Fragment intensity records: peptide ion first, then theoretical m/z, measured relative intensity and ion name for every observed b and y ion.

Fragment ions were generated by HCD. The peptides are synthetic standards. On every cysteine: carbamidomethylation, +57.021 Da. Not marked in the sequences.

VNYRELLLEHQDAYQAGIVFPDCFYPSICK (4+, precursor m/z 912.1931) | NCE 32
1000.995 [1000] <b_17++>
604.312 [529] <y_5>
1057.537 [368] <b_18++>
1286.554 [368] <y_10>
791.405 [356] <b_13++>
643.781 [333] <y_10++>
936.966 [310] <b_15++>
872.936 [276] <b_14++>
307.143 [184] <y_2>
755.886 [172] <b_12++>
972.484 [172] <b_16++>
1107.071 [172] <b_19++>
717.315 [149] <y_11++>
767.376 [126] <y_6>
1433.623 [103] <y_11>
1130.620 [92] <b_9>
914.444 [69] <y_7>
1074.475 [69] <y_8>
698.373 [57] <b_11++>
1180.605 [57] <b_20++>
1189.502 [57] <y_9>
147.113 [46] <y_1>
624.979 [46] <b_15+++>
888.494 [46] <b_7>
420.228 [34] <y_3>
507.260 [34] <y_4>
648.659 [34] <b_16+++>
775.410 [34] <b_6>
1267.679 [34] <b_10>
533.283 [23] <b_4>
1395.738 [23] <b_11>
1532.691 [23] <y_12>
302.660 [11] <y_5++>
582.293 [11] <b_14+++>
634.343 [11] <b_10++>
662.326 [11] <b_5>
1510.765 [11] <b_12>
1581.802 [11] <b_13>

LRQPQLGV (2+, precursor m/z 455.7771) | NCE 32
623.362 [1000] <b_5>
175.108 [460] <y_2>
736.446 [380] <b_6>
398.251 [350] <b_3>
793.468 [280] <b_7>
312.185 [250] <b_5++>
118.086 [220] <y_1>
270.192 [170] <b_2>
288.192 [100] <y_3>
248.156 [50] <b_4++>
368.727 [50] <b_6++>
397.238 [50] <b_7++>
797.463 [50] <y_7>
495.304 [30] <b_4>

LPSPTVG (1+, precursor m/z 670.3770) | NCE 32
373.208 [1000] <y_4>
298.176 [320] <b_3>
557.293 [300] <y_6>
211.144 [220] <b_2>
460.240 [160] <y_5>
595.345 [140] <b_6>
496.277 [130] <b_5>
276.155 [70] <y_3>
395.229 [70] <b_4>
175.108 [50] <y_2>

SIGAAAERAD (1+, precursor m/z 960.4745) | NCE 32
756.400 [1000] <b_8>
361.183 [700] <y_3>
827.437 [700] <b_9>
258.145 [330] <b_3>
400.219 [310] <b_5>
329.182 [200] <b_4>
600.299 [180] <b_7>
760.358 [180] <y_8>
632.300 [150] <y_6>
490.226 [140] <y_4>
561.263 [130] <y_5>

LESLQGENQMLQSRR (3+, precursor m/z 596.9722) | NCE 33
773.891 [1000] <y_13++>
609.804 [340] <y_10++>
673.833 [300] <y_11++>
838.413 [260] <y_14++>
243.134 [180] <b_2>
730.375 [140] <y_12++>
516.772 [70] <y_8++>
175.119 [60] <y_1>
330.166 [50] <b_3>
581.293 [40] <y_9++>